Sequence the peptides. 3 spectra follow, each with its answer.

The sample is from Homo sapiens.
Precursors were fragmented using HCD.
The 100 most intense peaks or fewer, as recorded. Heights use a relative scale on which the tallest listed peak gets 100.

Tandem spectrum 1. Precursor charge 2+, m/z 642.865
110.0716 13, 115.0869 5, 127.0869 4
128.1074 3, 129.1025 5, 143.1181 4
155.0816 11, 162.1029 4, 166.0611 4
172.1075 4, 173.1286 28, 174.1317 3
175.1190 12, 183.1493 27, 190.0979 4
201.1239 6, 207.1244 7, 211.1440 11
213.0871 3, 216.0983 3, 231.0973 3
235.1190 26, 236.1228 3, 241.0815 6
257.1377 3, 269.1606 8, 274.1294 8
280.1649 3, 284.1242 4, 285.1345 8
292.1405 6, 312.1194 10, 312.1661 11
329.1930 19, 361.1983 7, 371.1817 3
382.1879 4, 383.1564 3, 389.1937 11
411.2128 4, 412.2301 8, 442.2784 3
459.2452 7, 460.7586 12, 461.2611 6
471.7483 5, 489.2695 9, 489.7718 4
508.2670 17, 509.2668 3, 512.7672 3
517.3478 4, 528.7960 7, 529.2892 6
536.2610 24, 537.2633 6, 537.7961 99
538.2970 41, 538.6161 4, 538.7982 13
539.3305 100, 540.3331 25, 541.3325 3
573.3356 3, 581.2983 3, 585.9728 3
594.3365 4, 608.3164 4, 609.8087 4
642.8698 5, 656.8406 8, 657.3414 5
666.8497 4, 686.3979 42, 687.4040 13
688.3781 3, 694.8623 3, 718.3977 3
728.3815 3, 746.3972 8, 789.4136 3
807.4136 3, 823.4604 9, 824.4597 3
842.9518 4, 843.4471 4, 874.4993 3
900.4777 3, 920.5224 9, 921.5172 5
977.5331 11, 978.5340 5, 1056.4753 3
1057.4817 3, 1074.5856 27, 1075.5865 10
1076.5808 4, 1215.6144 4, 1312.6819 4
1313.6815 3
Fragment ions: 175.1190 -> y1 | 329.1930 -> y3 | 442.2784 -> y4 | 539.3305 -> y5 | 686.3979 -> y6 | 823.4604 -> y7 | 412.2301 -> y7 2+ | 460.7586 -> y8 2+ | 977.5331 -> y9 | 489.2695 -> y9 2+ | 1074.5856 -> y10 | 537.7961 -> y10 2+ | 594.3365 -> y11 2+ | 211.1440 -> b2 | 746.3972 -> b7 | 312.1661 -> y3-NH3 | 728.3815 -> b7-H2O | 183.1493 -> a2 | 127.0869 -> int PG-CO | 155.0816 -> int PG | 207.1244 -> int PH-CO | 235.1190 -> int PH | 257.1377 -> int HF-CO | 285.1345 -> int HF | 292.1405 -> int GPH | 382.1879 -> int PHF | 389.1937 -> int PGPH | 536.2610 -> int PGPHF | 110.0716 -> Imm-H | 236.1228 -> int PH 13C | 461.2611 -> y8 2+ 13C | 489.7718 -> y9 2+ 13C | 537.2633 -> int PGPHF 13C | 538.2970 -> y10 2+ 13C | 538.7982 -> y10 2+ 13C2 | 540.3331 -> y5 13C | 541.3325 -> y5 13C2 | 687.4040 -> y6 13C | 824.4597 -> y7 13C | 978.5340 -> y9 13C | 1075.5865 -> y10 13C | 1076.5808 -> y10 13C2
Plausible peptides:
1) PLPGPHFPLPGR [almost certain, 99%]

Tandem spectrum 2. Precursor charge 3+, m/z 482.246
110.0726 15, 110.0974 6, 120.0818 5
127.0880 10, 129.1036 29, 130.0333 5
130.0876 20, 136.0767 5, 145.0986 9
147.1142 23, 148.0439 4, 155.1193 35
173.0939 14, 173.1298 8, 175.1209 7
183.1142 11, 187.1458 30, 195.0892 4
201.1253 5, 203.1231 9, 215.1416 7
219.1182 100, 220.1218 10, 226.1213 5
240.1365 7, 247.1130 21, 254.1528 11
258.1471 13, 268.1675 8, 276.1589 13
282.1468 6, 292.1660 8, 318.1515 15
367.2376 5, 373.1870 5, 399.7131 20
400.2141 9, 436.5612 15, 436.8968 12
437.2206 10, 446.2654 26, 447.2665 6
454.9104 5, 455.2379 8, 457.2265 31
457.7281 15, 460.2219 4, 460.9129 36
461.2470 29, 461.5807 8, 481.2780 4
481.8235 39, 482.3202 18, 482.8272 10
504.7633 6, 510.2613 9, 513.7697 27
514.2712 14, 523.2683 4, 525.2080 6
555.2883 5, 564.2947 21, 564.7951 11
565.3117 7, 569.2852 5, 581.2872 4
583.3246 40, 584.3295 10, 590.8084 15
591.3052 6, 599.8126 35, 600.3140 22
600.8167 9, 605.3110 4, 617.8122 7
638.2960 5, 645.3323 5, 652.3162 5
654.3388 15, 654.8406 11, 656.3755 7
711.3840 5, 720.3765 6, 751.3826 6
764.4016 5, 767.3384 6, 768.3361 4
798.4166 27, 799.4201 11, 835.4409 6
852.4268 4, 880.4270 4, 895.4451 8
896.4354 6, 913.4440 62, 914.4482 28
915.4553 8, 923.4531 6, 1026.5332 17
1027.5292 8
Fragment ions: 147.1142 -> y1 | 276.1589 -> y2 | 446.2654 -> y4 | 583.3246 -> y5 | 292.1660 -> y5 2+ | 711.3840 -> y6 | 798.4166 -> y7 | 399.7131 -> y7 2+ | 913.4440 -> y8 | 457.2265 -> y8 2+ | 1026.5332 -> y9 | 513.7697 -> y9 2+ | 564.2947 -> y10 2+ | 599.8126 -> y11 2+ | 400.2141 -> y11 3+ | 247.1130 -> b2 | 318.1515 -> b3 | 129.1036 -> y1-H2O | 130.0876 -> y1-NH3 | 258.1471 -> y2-H2O | 565.3117 -> y5-H2O | 504.7633 -> y9-H2O 2+ | 555.2883 -> y10-H2O 2+ | 590.8084 -> y11-H2O 2+ | 183.1142 -> b2-CH4SO | 254.1528 -> b3-CH4SO | 219.1182 -> a2 | 460.9129 -> precursor-CH4SO 3+ | 145.0986 -> int AT-CO | 173.0939 -> int AT | 187.1458 -> int TI-CO | 195.0892 -> int HG | 215.1416 -> int TI | 437.2206 -> int HGIE | 110.0726 -> Imm-H | 220.1218 -> a2 13C | 447.2665 -> y4 13C | 457.7281 -> y8 2+ 13C | 461.2470 -> precursor-CH4SO 3+ 13C | 461.5807 -> precursor-CH4SO 3+ 13C2 | 514.2712 -> y9 2+ 13C | 564.7951 -> y10 2+ 13C | 584.3295 -> y5 13C | 591.3052 -> y11-H2O 2+ 13C | 600.3140 -> y11 2+ 13C | 600.8167 -> y11 2+ 13C2 | 799.4201 -> y7 13C | 914.4482 -> y8 13C | 915.4553 -> y8 13C2 | 1027.5292 -> y9 13C
Plausible peptides:
1) M[Oxidation]VATIDSQHGIEK [almost certain, 99%]

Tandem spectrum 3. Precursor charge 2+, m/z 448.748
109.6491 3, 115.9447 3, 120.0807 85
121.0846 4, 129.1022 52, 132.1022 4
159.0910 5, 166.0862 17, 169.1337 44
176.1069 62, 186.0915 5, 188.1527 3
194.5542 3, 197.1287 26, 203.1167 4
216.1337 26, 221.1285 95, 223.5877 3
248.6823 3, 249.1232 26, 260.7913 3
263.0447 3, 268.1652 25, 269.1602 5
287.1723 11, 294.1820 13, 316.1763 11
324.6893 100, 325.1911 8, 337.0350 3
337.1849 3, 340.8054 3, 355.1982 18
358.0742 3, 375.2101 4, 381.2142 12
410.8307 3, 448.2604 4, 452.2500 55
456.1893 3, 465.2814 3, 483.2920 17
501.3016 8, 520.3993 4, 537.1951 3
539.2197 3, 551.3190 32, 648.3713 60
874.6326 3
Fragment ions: 166.0862 -> y1 | 294.1820 -> y2 | 381.2142 -> y3 | 452.2500 -> y4 | 551.3190 -> y5 | 648.3713 -> y6 | 324.6893 -> y6 2+ | 375.2101 -> y7 2+ | 249.1232 -> b2 | 316.1763 -> y6-NH3 2+ | 221.1285 -> a2 | 169.1337 -> int PV-CO | 197.1287 -> int PV | 216.1337 -> int SK | 268.1652 -> int PVA | 269.1602 -> int ASK-H2O | 287.1723 -> int ASK | 355.1982 -> int PVAS | 483.2920 -> int PVASK | 120.0807 -> Imm-F | 121.0846 -> Imm-F 13C | 325.1911 -> y6 2+ 13C
Plausible peptides:
1) FTPVASKF [almost certain, 99%]